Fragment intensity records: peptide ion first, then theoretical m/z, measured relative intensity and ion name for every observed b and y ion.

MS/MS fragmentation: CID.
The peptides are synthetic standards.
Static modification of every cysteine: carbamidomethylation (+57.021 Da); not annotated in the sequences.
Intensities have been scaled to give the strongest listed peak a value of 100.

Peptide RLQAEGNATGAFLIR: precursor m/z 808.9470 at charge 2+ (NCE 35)
270.1924,4.9 = b2
288.2030,4.5 = y2
385.2012,3.9 = b7^2
389.2345,4.6 = y7^2
398.2510,8.4 = b3
401.2871,9.9 = y3
420.7198,5.3 = b8^2
469.2881,11.4 = b4
471.2436,1.1 = b9^2
499.7543,10.4 = b10^2
510.2853,3.5 = y10^2
535.2729,17.5 = b11^2
548.3555,8.2 = y4
598.3307,62.5 = b5
608.8071,11.7 = b12^2
610.3251,4.2 = y12^2
619.3926,5.2 = y5
655.3522,8.3 = b6
665.3491,5.5 = b13^2
674.3544,2.4 = y13^2
676.4141,16.4 = y6
721.8912,4.4 = b14^2
769.3951,28.2 = b7
777.4617,40.7 = y7
840.4323,14.3 = b8
848.4988,14.6 = y8
941.4799,13.9 = b9
962.5418,10.4 = y9
998.5014,15.5 = b10
1019.5632,100.0 = y10
1069.5385,45.1 = b11
1148.6058,14.7 = y11
1216.6069,47.7 = b12
1219.6429,28.5 = y12
1329.6909,37.4 = b13
1347.7015,16.5 = y13
1442.7750,63.3 = b14
1460.7856,33.3 = y14

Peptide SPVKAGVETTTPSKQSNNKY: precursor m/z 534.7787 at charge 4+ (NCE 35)
182.0812,3.3 = y1
185.0921,10.1 = b2
212.6132,0.3 = y3^2
242.1499,0.6 = b5^2
269.6346,0.5 = y4^2
284.1605,6.1 = b3
294.4874,0.1 = y7^3
310.1761,2.5 = y2
313.1506,4.2 = y5^2
320.1949,6.1 = b7^2
355.8490,24.8 = y9^3
377.1799,4.0 = y6^2
384.7162,24.4 = b8^2
389.5315,12.1 = y10^3
412.2554,9.2 = b4
423.2141,3.6 = y11^3
424.2191,6.2 = y3
435.2400,23.8 = b9^2
441.2274,11.2 = y7^2
456.8966,10.6 = y12^3
461.9208,1.2 = b14^3
483.2926,4.1 = b5
484.7434,11.6 = y8^2
485.7638,23.3 = b10^2
499.9109,3.7 = y13^3
504.6070,18.1 = b15^3
538.2620,0.9 = y4
540.3140,2.5 = b6
571.6320,0.6 = b17^3
575.6198,3.2 = y16^3
583.7936,72.5 = y10^2
584.8140,58.8 = b12^2
618.3182,20.8 = y17^3
625.2940,17.3 = y5
628.3301,1.5 = b13^2
634.3175,43.1 = y11^2
639.3824,27.0 = b7
651.3409,42.4 = y18^3
683.6919,21.0 = y19^3
684.8413,100.0 = y12^2
692.3776,4.7 = b14^2
749.3626,22.9 = y13^2
753.3526,8.3 = y6
756.4069,5.7 = b15^2
768.4250,18.3 = b8
798.8969,1.2 = y14^2
799.9229,1.0 = b16^2
827.4076,2.4 = y15^2
856.9443,1.4 = b17^2
862.9261,4.5 = y16^2
869.4727,9.0 = b9
881.4476,2.3 = y7
913.9658,1.5 = b18^2
968.4796,2.3 = y8
970.5204,2.6 = b10
1065.5323,1.4 = y9
1071.5681,2.1 = b11

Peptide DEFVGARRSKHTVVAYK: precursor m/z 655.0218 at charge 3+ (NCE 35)
191.1103,0.1 = y3^2
245.0768,2.8 = b2
290.1787,0.4 = y5^2
310.1761,6.9 = y2
381.2133,4.6 = y3
388.1903,0.5 = b7^2
392.1452,2.6 = b3
409.2320,1.7 = y7^2
466.2408,1.9 = b8^2
473.2794,1.4 = y8^2
480.2816,3.7 = y4
491.2137,1.1 = b4
509.7569,3.3 = b9^2
516.7955,2.6 = y9^2
548.2351,2.2 = b5
573.8044,19.3 = b10^2
579.3501,3.1 = y5
594.8460,3.3 = y10^2
619.2722,13.5 = b6
642.3338,9.6 = b11^2
680.3978,3.3 = y6
708.4152,1.6 = y12^2
736.9258,5.3 = y13^2
742.3918,9.9 = b13^2
775.3734,4.0 = b7
786.4601,8.4 = y14^2
791.9261,15.0 = b14^2
817.4567,3.3 = y7
827.4446,66.3 = b15^2
859.9943,9.3 = y15^2
908.9763,100.0 = b16^2
924.5156,0.8 = y16^2
931.4744,1.0 = b8
945.5516,1.4 = y8
1018.5065,0.6 = b9
1032.5836,1.8 = y9
1146.6014,0.6 = b10
1188.6848,0.1 = y10
1384.7080,0.1 = b12
1415.8230,0.1 = y12